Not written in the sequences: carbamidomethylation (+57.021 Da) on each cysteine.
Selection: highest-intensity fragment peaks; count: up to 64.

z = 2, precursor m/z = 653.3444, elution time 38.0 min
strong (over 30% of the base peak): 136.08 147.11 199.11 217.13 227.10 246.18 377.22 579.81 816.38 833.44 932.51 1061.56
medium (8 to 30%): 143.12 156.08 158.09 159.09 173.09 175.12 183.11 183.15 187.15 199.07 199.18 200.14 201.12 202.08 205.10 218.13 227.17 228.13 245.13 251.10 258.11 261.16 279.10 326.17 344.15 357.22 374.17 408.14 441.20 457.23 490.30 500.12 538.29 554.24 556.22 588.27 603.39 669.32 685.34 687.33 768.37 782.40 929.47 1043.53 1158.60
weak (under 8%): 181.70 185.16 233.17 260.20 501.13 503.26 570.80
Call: FPEVDDLIMVK - 99%
PTMs: none
Elemental formula: C60H96N12O18S
Precursor mass error: +4.3 ppm
Peak identities:
147.11	y1
199.11	int. PE-CO
199.18	int. LI-CO
217.13	a2
227.10	int. PE
227.17	int. LI
245.13	b2
246.18	y2
326.17	int. PEV
344.15	int. EVD
374.17	b3
377.22	y3
441.20	int. PEVD
457.23	int. DDLI
490.30	y4
570.80	y10-H2O++
579.81	y10++
588.27	b5
603.39	y5
816.38	b7
833.44	y7
929.47	b8
932.51	y8
1043.53	y9-H2O
1061.56	y9
1158.60	y10

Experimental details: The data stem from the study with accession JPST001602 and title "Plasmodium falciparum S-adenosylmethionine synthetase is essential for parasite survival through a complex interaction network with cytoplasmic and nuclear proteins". The sample: organism: Plasmodium falciparum; strain: NF54; extract: streptavidin pull-down of biotinylated proteins; method: nanoLC-MS/MS Orbitrap Exploris 480 DDA positive mode. The proteins had been digested by trypsin. Fragmentation mode: HCD.